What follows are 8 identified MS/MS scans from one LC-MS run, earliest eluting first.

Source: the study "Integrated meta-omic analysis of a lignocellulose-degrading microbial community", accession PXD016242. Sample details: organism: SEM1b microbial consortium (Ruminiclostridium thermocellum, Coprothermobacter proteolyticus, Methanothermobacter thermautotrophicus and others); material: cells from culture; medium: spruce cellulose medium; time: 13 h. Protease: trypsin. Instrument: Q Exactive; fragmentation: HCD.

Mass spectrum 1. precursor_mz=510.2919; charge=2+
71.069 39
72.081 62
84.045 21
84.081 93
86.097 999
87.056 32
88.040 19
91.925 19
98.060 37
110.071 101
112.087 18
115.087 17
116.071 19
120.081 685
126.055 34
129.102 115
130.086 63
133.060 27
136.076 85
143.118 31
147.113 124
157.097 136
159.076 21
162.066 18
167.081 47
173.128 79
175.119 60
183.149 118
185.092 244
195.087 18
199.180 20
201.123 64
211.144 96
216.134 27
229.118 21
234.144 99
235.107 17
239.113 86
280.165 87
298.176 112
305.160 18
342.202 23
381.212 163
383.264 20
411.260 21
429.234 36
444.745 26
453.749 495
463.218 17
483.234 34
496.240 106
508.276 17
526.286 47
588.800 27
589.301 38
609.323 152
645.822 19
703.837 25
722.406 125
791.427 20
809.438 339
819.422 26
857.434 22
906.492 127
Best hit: IPSIIDFSK (confidence 0.99)
Formula: C48H78N10O14 | Precursor mass error: -0.6 ppm | Matched intensity: 83% | Source protein: 4Fe-4S ferredoxin-type domain-containing protein (Cthe_1172, A3DEM5)
Assignments:
71.069 39 none
72.081 62 none
84.045 21 none
84.081 93 imm(K-NH3)
86.097 999 imm(L/I)
87.056 32 none
88.040 19 imm(D)
91.925 19 none
98.060 37 none
110.071 101 none
112.087 18 none
115.087 17 none
116.071 19 none
120.081 685 imm(F)
126.055 34 none
129.102 115 y1-H2O
130.086 63 y1-NH3
133.060 27 none
136.076 85 none
143.118 31 none
147.113 124 y1
157.097 136 PS-CO internal
159.076 21 none
162.066 18 none
167.081 47 PS-H2O internal
173.128 79 SI-CO internal
175.119 60 none
183.149 118 a2
185.092 244 PS internal
195.087 18 none
199.180 20 none
201.123 64 SI internal
211.144 96 b2
216.134 27 y2-H2O
229.118 21 ID internal
234.144 99 y2
235.107 17 FS internal
239.113 86 none
280.165 87 b3-H2O
298.176 112 b3
305.160 18 none
342.202 23 IID internal
381.212 163 y3
383.264 20 a4
411.260 21 b4
429.234 36 SIID internal
444.745 26 y8-H2O++
453.749 495 y8++
463.218 17 IDFS internal
483.234 34 none
496.240 106 y4
508.276 17 none
526.286 47 PSIID internal
588.800 27 none
589.301 38 none
609.323 152 y5
645.822 19 none
703.837 25 none
722.406 125 y6
791.427 20 y7-H2O
809.438 339 y7
819.422 26 none
857.434 22 none
906.492 127 y8

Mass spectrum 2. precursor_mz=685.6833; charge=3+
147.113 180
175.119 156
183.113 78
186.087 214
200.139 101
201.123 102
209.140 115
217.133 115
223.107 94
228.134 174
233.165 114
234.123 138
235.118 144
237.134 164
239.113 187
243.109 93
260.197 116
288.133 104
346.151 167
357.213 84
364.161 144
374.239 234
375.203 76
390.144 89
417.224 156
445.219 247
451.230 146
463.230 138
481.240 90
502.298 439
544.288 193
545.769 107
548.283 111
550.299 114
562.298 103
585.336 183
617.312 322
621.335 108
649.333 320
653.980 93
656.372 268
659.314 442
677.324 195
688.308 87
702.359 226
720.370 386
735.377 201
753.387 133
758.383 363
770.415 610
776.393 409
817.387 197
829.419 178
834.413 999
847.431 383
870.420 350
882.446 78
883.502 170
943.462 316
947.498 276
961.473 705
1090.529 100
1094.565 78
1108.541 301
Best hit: EPHVVDVANFLNAM(+15.99)GANIK (confidence 0.99)
Formula: C90H143N25O28S | Precursor mass error: +1.2 ppm | Matched intensity: 78% | Source protein: UDP-N-acetylglucosamine 1-carboxyvinyltransferase (murA, A3DHV1)
Assignments:
147.113 180 y1
175.119 156 none
183.113 78 none
186.087 214 AN internal
200.139 101 LN-CO internal
201.123 102 none
209.140 115 HV-CO internal
217.133 115 none
223.107 94 none
228.134 174 LN internal
233.165 114 none
234.123 138 none
235.118 144 PH internal
237.134 164 HV internal
239.113 187 none
243.109 93 GAN internal
260.197 116 y2
288.133 104 none
346.151 167 b3-H2O
357.213 84 y3-NH3
364.161 144 b3
374.239 234 y3
375.203 76 NFL internal
390.144 89 NAM(+15.99)G internal
417.224 156 none
445.219 247 b4-H2O
451.230 146 HVVD internal
463.230 138 b4
481.240 90 b9++
502.298 439 y5
544.288 193 b5-H2O
545.769 107 b10-H2O++
548.283 111 PHVVD internal
550.299 114 none
562.298 103 b5
585.336 183 y6-CH4SO
617.312 322 none
621.335 108 none
649.333 320 y6
653.980 93 none
656.372 268 y7-CH4SO
659.314 442 b6-H2O
677.324 195 b6
688.308 87 none
702.359 226 none
720.370 386 y7
735.377 201 none
753.387 133 none
758.383 363 b7-H2O
770.415 610 y8-CH4SO
776.393 409 b7
817.387 197 y8-NH3
829.419 178 b8-H2O
834.413 999 y8
847.431 383 b8
870.420 350 none
882.446 78 none
883.502 170 y9-CH4SO
943.462 316 b9-H2O
947.498 276 y9
961.473 705 b9
1090.529 100 b10-H2O
1094.565 78 y10
1108.541 301 b10

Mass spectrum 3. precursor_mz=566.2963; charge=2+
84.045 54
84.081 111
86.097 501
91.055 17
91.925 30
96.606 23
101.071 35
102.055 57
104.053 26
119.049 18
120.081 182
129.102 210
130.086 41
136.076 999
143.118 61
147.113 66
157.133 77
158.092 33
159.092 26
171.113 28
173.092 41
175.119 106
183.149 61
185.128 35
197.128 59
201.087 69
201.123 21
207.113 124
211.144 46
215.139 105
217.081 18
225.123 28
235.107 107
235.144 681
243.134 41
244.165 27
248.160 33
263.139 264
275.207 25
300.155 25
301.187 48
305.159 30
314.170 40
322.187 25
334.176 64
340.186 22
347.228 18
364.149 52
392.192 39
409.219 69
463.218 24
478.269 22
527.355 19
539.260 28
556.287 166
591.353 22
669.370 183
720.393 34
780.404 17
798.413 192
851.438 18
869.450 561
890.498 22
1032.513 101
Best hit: VYAEIFSFR (confidence 0.99)
Formula: C55H78N12O14 | Precursor mass error: +1.8 ppm | Matched intensity: 79% | Source protein: CRISPR-associated RAMP protein Csx10 (Cthe_2053, A3DH31)
Assignments:
84.045 54 imm(E-H2O)
84.081 111 none
86.097 501 imm(L/I)
91.055 17 none
91.925 30 none
96.606 23 none
101.071 35 none
102.055 57 imm(E)
104.053 26 none
119.049 18 none
120.081 182 imm(F)
129.102 210 none
130.086 41 none
136.076 999 imm(Y)
143.118 61 none
147.113 66 none
157.133 77 none
158.092 33 y1-NH3
159.092 26 none
171.113 28 none
173.092 41 AE-CO internal
175.119 106 y1
183.149 61 none
185.128 35 none
197.128 59 none
201.087 69 AE internal
201.123 21 none
207.113 124 YA-CO internal
211.144 46 none
215.139 105 EI-CO internal
217.081 18 none
225.123 28 EI-H2O internal
235.107 107 YA internal
235.144 681 a2
243.134 41 EI internal
244.165 27 none
248.160 33 none
263.139 264 b2
275.207 25 none
300.155 25 none
301.187 48 none
305.159 30 y2-NH3
314.170 40 AEI internal
322.187 25 y2
334.176 64 b3
340.186 22 none
347.228 18 none
364.149 52 YAE internal
392.192 39 y3-NH3
409.219 69 y3
463.218 24 b4
478.269 22 none
527.355 19 none
539.260 28 y4-NH3
556.287 166 y4
591.353 22 none
669.370 183 y5
720.393 34 none
780.404 17 y6-H2O
798.413 192 y6
851.438 18 y7-H2O
869.450 561 y7
890.498 22 none
1032.513 101 y8

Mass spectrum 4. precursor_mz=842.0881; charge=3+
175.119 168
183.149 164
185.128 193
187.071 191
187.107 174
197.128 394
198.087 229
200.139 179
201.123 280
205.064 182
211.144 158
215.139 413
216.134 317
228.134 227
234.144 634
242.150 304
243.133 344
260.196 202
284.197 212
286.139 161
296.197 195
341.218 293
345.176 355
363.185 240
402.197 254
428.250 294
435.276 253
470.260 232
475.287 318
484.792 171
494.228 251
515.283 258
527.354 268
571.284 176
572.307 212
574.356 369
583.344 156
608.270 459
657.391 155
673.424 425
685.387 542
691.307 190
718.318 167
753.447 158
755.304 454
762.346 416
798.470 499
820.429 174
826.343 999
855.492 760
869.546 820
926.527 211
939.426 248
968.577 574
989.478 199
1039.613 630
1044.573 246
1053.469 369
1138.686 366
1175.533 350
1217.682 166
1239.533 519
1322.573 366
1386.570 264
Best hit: SKADIGLIGLAVM(+15.99)GENLAM(+15.99)NMESK (confidence 0.99)
Formula: C105H182N28O37S3 | Precursor mass error: +1.7 ppm | Matched intensity: 66% | Source protein: 6-phosphogluconate dehydrogenase, decarboxylating (gnd, L7VV64)
Assignments:
175.119 168 none
183.149 164 none
185.128 193 LA internal
187.071 191 AD internal
187.107 174 none
197.128 394 none
198.087 229 none
200.139 179 KA internal
201.123 280 none
205.064 182 M(+15.99)G internal
211.144 158 none
215.139 413 none
216.134 317 b2
228.134 227 NL internal
234.144 634 y2
242.150 304 GLA internal
243.133 344 none
260.196 202 none
284.197 212 IGL internal
286.139 161 DIG internal
296.197 195 none
341.218 293 GLIG internal
345.176 355 y3-H2O
363.185 240 y3
402.197 254 b4
428.250 294 b9++
435.276 253 none
470.260 232 none
475.287 318 none
484.792 171 b10++
494.228 251 y4
515.283 258 b5
527.354 268 none
571.284 176 none
572.307 212 b6
574.356 369 none
583.344 156 none
608.270 459 y5
657.391 155 a7
673.424 425 none
685.387 542 b7
691.307 190 y6-CH4SO
718.318 167 none
753.447 158 none
755.304 454 y6
762.346 416 y7-CH4SO
798.470 499 b8
820.429 174 none
826.343 999 y7
855.492 760 b9
869.546 820 none
926.527 211 none
939.426 248 y8
968.577 574 b10
989.478 199 y9-CH4SO
1039.613 630 b11
1044.573 246 none
1053.469 369 y9
1138.686 366 b12
1175.533 350 y11-CH4SO
1217.682 166 none
1239.533 519 y11
1322.573 366 y12-CH4SO
1386.570 264 y12

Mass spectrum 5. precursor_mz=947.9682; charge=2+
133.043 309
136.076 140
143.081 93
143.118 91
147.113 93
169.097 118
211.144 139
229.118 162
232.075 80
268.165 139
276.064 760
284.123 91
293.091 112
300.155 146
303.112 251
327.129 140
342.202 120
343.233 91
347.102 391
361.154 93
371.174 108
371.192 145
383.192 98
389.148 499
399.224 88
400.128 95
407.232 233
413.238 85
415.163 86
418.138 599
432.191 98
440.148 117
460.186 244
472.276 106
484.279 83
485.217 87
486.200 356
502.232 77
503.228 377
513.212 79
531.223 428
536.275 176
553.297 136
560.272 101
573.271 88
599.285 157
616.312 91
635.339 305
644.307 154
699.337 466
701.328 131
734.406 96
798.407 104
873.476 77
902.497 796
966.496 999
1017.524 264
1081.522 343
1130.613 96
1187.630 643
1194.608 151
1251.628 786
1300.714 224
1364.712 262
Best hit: AAC(+57.02)DLLGLDPAVYEM(+15.99)LK (confidence 0.99)
Formula: C83H135N19O27S2 | Precursor mass error: +0.1 ppm | Matched intensity: 77% | Source protein: Glutamate dehydrogenase (COPRO5265_0158, B5Y6Y1)
Assignments:
133.043 309 imm(C(cam))
136.076 140 imm(Y)
143.081 93 b2
143.118 91 none
147.113 93 y1
169.097 118 none
211.144 139 none
229.118 162 none
232.075 80 none
268.165 139 PAV internal
276.064 760 none
284.123 91 DPA internal
293.091 112 none
300.155 146 none
303.112 251 b3
327.129 140 none
342.202 120 DLL internal
343.233 91 y3-CH4SO
347.102 391 AC(+57.02)D internal
361.154 93 none
371.174 108 none
371.192 145 none
383.192 98 GLDP internal
389.148 499 C(+57.02)DL internal
399.224 88 DLLG internal
400.128 95 b4-H2O
407.232 233 y3
413.238 85 none
415.163 86 none
418.138 599 b4
432.191 98 none
440.148 117 YEM(+15.99) internal
460.186 244 AC(+57.02)DL internal
472.276 106 y4-CH4SO
484.279 83 none
485.217 87 none
486.200 356 none
502.232 77 C(+57.02)DLL internal
503.228 377 a5
513.212 79 b5-H2O
531.223 428 b5
536.275 176 y4
553.297 136 none
560.272 101 PAVYE internal
573.271 88 none
599.285 157 none
616.312 91 a6
635.339 305 y5-CH4SO
644.307 154 b6
699.337 466 y5
701.328 131 b7
734.406 96 y6-CH4SO
798.407 104 y6
873.476 77 none
902.497 796 y8-CH4SO
966.496 999 y8
1017.524 264 y9-CH4SO
1081.522 343 y9
1130.613 96 y10-CH4SO
1187.630 643 y11-CH4SO
1194.608 151 y10
1251.628 786 y11
1300.714 224 y12-CH4SO
1364.712 262 y12

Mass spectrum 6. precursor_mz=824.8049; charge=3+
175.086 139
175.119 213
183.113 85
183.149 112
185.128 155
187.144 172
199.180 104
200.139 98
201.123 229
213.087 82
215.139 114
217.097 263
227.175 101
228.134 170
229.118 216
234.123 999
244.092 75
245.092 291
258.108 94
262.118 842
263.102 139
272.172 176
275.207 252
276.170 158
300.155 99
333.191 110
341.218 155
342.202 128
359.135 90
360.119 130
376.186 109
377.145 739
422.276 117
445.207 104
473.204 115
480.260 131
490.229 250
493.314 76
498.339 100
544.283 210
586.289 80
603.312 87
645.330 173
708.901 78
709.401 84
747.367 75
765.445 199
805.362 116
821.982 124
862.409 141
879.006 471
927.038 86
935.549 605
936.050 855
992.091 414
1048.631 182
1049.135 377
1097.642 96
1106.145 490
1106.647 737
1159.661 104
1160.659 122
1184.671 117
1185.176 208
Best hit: NFDLLLNIITRPVLENNAFKK (confidence 0.99)
Formula: C114H186N30O31 | Precursor mass error: +1.1 ppm | Matched intensity: 78% | Source protein: Peptidase M16 domain protein (Cthe_0986, A3DE39)
Assignments:
175.086 139 none
175.119 213 none
183.113 85 none
183.149 112 none
185.128 155 none
187.144 172 IT-CO internal
199.180 104 LL-CO internal
200.139 98 LN-CO internal
201.123 229 DL-CO internal
213.087 82 none
215.139 114 IT internal
217.097 263 none
227.175 101 LL internal
228.134 170 LN internal
229.118 216 DL internal
234.123 999 a2
244.092 75 EN internal
245.092 291 b2-NH3
258.108 94 none
262.118 842 b2
263.102 139 FD internal
272.172 176 none
275.207 252 y2
276.170 158 FK internal
300.155 99 none
333.191 110 none
341.218 155 LLN internal
342.202 128 DLL internal
359.135 90 b3-H2O
360.119 130 b3-NH3
376.186 109 FDL internal
377.145 739 b3
422.276 117 y3
445.207 104 none
473.204 115 b4-NH3
480.260 131 none
490.229 250 b4
493.314 76 y4
498.339 100 none
544.283 210 none
586.289 80 b5-NH3
603.312 87 b5
645.330 173 none
708.901 78 y12++
709.401 84 y12++ isotope
747.367 75 none
765.445 199 y13++
805.362 116 none
821.982 124 y14++
862.409 141 none
879.006 471 y15++
927.038 86 y16-NH3++
935.549 605 y16++
936.050 855 y16++ isotope
992.091 414 y17++
1048.631 182 y18++
1049.135 377 y18++ isotope
1097.642 96 y19-NH3++
1106.145 490 y19++
1106.647 737 y19++ isotope
1159.661 104 none
1160.659 122 none
1184.671 117 none
1185.176 208 none

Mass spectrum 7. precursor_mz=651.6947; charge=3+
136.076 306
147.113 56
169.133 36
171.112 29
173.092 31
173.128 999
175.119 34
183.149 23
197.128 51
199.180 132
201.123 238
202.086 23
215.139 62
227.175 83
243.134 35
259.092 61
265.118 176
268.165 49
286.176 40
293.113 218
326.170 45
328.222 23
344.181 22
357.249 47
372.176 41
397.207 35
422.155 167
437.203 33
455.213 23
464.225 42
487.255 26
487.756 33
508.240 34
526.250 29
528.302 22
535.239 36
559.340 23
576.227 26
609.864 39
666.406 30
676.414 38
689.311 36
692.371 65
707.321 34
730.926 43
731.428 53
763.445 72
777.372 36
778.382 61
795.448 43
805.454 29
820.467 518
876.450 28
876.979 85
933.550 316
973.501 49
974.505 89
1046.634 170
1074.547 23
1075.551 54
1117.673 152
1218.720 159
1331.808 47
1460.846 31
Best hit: TVYEELTALLGSYRPLK (confidence 0.99)
Formula: C90H145N21O27 | Precursor mass error: +0.2 ppm | Matched intensity: 80% | Source protein: signal-recognition-particle GTPase (COPRO5265_0698, B5Y8E9)
Assignments:
136.076 306 imm(Y)
147.113 56 y1
169.133 36 none
171.112 29 LG internal
173.092 31 TA internal
173.128 999 a2
175.119 34 none
183.149 23 none
197.128 51 LT-H2O internal
199.180 132 none
201.123 238 b2
202.086 23 none
215.139 62 LT internal
227.175 83 none
243.134 35 EL internal
259.092 61 EE internal
265.118 176 YE-CO internal
268.165 49 LTA-H2O internal
286.176 40 LTA internal
293.113 218 YE internal
326.170 45 ELT-H2O internal
328.222 23 none
344.181 22 ELT internal
357.249 47 y3
372.176 41 EEL internal
397.207 35 none
422.155 167 YEE internal
437.203 33 none
455.213 23 none
464.225 42 GSYR internal
487.255 26 none
487.756 33 none
508.240 34 none
526.250 29 none
528.302 22 none
535.239 36 YEEL internal
559.340 23 y10++
576.227 26 none
609.864 39 y11++
666.406 30 y12++
676.414 38 y5
689.311 36 none
692.371 65 none
707.321 34 none
730.926 43 y13++
731.428 53 y13++ isotope
763.445 72 y6
777.372 36 none
778.382 61 none
795.448 43 y14++
805.454 29 none
820.467 518 y7
876.450 28 none
876.979 85 y15++
933.550 316 y8
973.501 49 none
974.505 89 none
1046.634 170 y9
1074.547 23 none
1075.551 54 none
1117.673 152 y10
1218.720 159 y11
1331.808 47 y12
1460.846 31 y13
Probably co-isolated: LITPVAMEEGLK/2 at m/z 650.86, with 227.175 [b2], 328.222 [b3], 876.450 [y8], 973.501 [y9], 1074.547 [y10]

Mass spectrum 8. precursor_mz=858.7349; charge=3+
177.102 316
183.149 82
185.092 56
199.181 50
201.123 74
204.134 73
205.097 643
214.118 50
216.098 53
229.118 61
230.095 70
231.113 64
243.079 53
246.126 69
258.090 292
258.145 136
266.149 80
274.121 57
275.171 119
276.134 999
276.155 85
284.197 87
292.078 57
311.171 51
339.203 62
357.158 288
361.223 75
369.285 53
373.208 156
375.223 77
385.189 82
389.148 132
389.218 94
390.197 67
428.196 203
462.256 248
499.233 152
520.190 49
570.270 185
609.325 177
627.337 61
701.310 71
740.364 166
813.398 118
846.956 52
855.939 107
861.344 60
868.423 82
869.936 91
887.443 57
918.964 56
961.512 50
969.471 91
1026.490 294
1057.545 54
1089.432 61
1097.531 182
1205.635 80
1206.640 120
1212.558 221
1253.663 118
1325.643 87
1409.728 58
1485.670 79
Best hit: GFALPC(+57.02)VAAAMC(+57.02)LDAGTQMFSVEK (confidence 0.99)
Formula: C111H176N28O34S4 | Precursor mass error: +1.6 ppm | Matched intensity: 71% | Source protein: Methyl-coenzyme M reductase II subunit beta (mrtB, P21111)
Assignments:
177.102 316 a2
183.149 82 none
185.092 56 none
199.181 50 none
201.123 74 LD-CO internal
204.134 73 none
205.097 643 b2
214.118 50 AAA internal
216.098 53 none
229.118 61 LD internal
230.095 70 PC(+57.02)-CO internal
231.113 64 none
243.079 53 none
246.126 69 C(+57.02)L-CO internal
258.090 292 PC(+57.02) internal
258.145 136 y2-H2O
266.149 80 none
274.121 57 C(+57.02)L internal
275.171 119 none
276.134 999 b3
276.155 85 y2
284.197 87 none
292.078 57 MC(+57.02) internal
311.171 51 none
339.203 62 none
357.158 288 PC(+57.02)V internal
361.223 75 a4
369.285 53 none
373.208 156 none
375.223 77 y3
385.189 82 none
389.148 132 C(+57.02)LD internal
389.218 94 b4
390.197 67 none
428.196 203 PC(+57.02)VA internal
462.256 248 y4
499.233 152 PC(+57.02)VAA internal
520.190 49 MC(+57.02)LD internal
570.270 185 PC(+57.02)VAAA internal
609.325 177 y5
627.337 61 none
701.310 71 none
740.364 166 y6
813.398 118 none
846.956 52 none
855.939 107 none
861.344 60 none
868.423 82 y7
869.936 91 none
887.443 57 b9
918.964 56 none
961.512 50 none
969.471 91 y8
1026.490 294 y9
1057.545 54 none
1089.432 61 none
1097.531 182 y10
1205.635 80 none
1206.640 120 none
1212.558 221 y11
1253.663 118 none
1325.643 87 y12
1409.728 58 none
1485.670 79 y13